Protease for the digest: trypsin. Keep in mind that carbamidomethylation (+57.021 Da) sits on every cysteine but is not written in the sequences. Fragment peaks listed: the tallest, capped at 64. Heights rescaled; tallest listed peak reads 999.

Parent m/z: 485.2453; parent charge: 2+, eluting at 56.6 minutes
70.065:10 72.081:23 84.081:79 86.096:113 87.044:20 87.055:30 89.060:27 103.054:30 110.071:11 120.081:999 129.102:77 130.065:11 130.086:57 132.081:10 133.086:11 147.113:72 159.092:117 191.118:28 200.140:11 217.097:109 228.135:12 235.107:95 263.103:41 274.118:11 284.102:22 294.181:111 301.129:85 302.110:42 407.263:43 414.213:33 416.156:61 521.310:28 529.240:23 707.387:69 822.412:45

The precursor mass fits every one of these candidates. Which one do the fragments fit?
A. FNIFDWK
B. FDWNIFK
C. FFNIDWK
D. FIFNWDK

FDWNIFK, labeled B.

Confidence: high, 99%
Fragment ions: y(1)+ at 147.113, y(2)+ at 294.181, y(3)+ at 407.263, y(4)+ at 521.310, y(5)+ at 707.387, y(6)+ at 822.412, b(2)+ at 263.103, y(1)-H2O+ at 129.102, y(1)-NH3+ at 130.086, a(2)+ at 235.107, NI-CO internal at 200.140, NI internal at 228.135, DW-CO internal at 274.118, WN internal at 301.129, DW internal at 302.110, WNI internal at 414.213, DWN internal at 416.156, DWNI internal at 529.240, K-NH3 immonium at 84.081, L/I immonium at 86.096, N immonium at 87.055, F immonium at 120.081, W immonium at 159.092